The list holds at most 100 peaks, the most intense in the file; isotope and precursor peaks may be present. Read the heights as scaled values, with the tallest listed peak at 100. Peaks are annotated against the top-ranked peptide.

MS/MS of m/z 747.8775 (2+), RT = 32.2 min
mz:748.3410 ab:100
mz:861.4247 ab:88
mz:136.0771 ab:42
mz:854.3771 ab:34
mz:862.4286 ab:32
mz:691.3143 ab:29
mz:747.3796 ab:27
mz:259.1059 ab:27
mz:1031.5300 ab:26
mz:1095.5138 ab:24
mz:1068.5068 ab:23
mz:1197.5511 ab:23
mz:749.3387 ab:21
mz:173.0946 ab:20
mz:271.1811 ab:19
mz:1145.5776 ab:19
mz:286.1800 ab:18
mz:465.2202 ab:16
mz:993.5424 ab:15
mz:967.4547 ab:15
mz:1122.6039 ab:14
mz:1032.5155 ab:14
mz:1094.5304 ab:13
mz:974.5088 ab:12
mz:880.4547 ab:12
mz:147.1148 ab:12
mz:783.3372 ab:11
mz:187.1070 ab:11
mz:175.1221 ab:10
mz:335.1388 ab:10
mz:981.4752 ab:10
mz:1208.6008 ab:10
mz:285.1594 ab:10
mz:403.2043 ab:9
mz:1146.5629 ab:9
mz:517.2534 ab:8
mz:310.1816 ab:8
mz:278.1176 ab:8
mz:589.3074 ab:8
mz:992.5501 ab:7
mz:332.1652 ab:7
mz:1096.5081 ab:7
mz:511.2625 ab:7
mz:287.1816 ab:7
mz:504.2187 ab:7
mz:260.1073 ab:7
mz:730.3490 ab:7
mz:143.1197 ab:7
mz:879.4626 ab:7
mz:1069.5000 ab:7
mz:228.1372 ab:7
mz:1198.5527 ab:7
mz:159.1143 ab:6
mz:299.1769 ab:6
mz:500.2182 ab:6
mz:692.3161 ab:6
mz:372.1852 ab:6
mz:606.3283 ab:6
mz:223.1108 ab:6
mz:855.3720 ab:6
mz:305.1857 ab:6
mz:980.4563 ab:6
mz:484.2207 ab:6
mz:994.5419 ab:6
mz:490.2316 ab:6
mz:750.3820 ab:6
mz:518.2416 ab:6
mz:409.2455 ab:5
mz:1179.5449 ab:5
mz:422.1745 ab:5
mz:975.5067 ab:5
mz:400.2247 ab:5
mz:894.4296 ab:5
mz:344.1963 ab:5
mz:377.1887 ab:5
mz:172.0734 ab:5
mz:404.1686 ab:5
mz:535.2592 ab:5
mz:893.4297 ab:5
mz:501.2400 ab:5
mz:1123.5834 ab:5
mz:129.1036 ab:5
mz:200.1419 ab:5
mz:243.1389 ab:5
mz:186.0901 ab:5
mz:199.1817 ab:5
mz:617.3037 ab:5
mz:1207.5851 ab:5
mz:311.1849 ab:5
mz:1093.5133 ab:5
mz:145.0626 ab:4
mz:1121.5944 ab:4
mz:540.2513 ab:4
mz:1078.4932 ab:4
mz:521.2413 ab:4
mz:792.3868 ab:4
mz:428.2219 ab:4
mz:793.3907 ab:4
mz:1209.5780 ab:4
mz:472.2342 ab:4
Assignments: 147.1148 y1, 305.1857 y3, 465.2202 y4, 691.3143 y6, 861.4247 y8, 974.5088 y9, 1031.5300 y10, 1145.5776 y11, 187.1070 b2, 521.2413 b5, 129.1036 y1-H2O, 332.1652 b3-H2O, 504.2187 b5-NH3, 617.3037 b6-NH3, 159.1143 a2, 285.1594 internal NGI, 335.1388 internal YNG, 422.1745 internal SYNG, 136.0771 Y immonium, 692.3161 y6 isotope, 862.4286 y8 isotope, 975.5067 y9 isotope
Ranking:
- VSYNGILGPEC[Carbamidomethyl]GTK (99%)
Mods: carbamidomethylation on C11; Molecular formula: C64H103N17O22S; Monoisotopic mass: 1493.7184 Da; Mass error: +14.7 ppm; Explained intensity: 31%; Cleavages seen: 9 of 13; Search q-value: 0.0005; Source protein: Protein-glutamine gamma-glutamyltransferase 2 (TGM2, P21980); Location: 514-527; Organism: Homo sapiens; Observed mass: 1493.740 Da; Specificity: one end was not made by the enzyme; Stretches of unproven order: V1-S2, L7-G8, P9-E10, G12-T13

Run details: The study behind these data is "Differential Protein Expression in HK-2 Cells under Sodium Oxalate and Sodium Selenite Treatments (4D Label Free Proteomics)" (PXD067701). Organism: Homo sapiens. Conditions of this sample: strain: HK-2; material: cells. The protease here was trypsin. Instrument: Q Exactive; fragmentation: HCD.